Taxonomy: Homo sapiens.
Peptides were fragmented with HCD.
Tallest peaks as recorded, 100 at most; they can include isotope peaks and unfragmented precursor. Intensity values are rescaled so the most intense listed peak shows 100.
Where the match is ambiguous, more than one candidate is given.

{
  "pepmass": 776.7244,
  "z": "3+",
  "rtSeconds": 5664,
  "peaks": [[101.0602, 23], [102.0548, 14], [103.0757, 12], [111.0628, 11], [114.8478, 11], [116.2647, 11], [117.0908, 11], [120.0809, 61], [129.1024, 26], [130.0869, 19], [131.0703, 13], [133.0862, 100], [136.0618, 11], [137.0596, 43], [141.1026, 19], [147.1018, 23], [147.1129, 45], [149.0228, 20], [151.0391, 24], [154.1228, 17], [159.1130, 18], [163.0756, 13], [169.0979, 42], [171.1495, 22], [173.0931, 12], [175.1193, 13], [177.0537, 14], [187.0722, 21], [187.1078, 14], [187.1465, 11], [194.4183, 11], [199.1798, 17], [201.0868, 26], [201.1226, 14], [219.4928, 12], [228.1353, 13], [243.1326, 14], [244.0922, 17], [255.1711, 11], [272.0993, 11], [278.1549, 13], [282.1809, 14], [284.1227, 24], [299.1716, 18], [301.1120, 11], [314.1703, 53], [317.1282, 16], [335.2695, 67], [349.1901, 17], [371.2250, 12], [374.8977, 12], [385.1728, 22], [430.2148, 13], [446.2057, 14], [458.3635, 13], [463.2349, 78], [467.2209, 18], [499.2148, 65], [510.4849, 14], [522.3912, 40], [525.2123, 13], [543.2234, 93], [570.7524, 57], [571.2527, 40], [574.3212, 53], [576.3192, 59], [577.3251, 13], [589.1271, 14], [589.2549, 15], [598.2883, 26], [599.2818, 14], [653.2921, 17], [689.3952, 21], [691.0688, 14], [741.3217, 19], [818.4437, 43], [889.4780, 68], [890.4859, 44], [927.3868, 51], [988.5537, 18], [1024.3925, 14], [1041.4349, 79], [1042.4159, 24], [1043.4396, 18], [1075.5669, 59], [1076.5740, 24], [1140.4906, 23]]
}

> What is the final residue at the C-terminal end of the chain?
K, lysine.

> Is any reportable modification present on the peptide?
Yes, it bears deamidation on N4.

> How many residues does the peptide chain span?
Number of residues: 23.

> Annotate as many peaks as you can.
147.11 y1 +K, 278.15 y2 +M, 349.19 y3 +A, 463.23 y4 +N, 576.32 y5 +I, 689.40 y6 +L, 818.44 y7 +E, 889.48 y8 +A, 988.55 y9 +V, 1075.57 y10 +S, 169.10 b2 +AP, 543.22 b6, 741.32 b8 +PT, 927.39 b10 +GE, 1041.43 b11 +N, 1140.49 b12 +V, 129.10 y1-H2O, 130.09 y1-NH3, 446.21 y4-NH3, 525.21 b6-H2O, 1024.39 b11-NH3, 141.10 a2, 244.09 internal AN[Deamidated]G, 284.12 internal PAN[Deamidated], 299.17 internal INA, 301.11 internal GEN, 314.17 internal AEL, 317.13 internal NAM, 385.17 internal PTGE, 430.21 internal INAM, 499.21 internal PTGEN, 102.05 Imm-E, 577.33 y5 isotope, 890.49 y8 isotope, 1076.57 y10 isotope

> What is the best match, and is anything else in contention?
1. APAN[Deamidated]GMPTGENVISVAELINAMK: 98%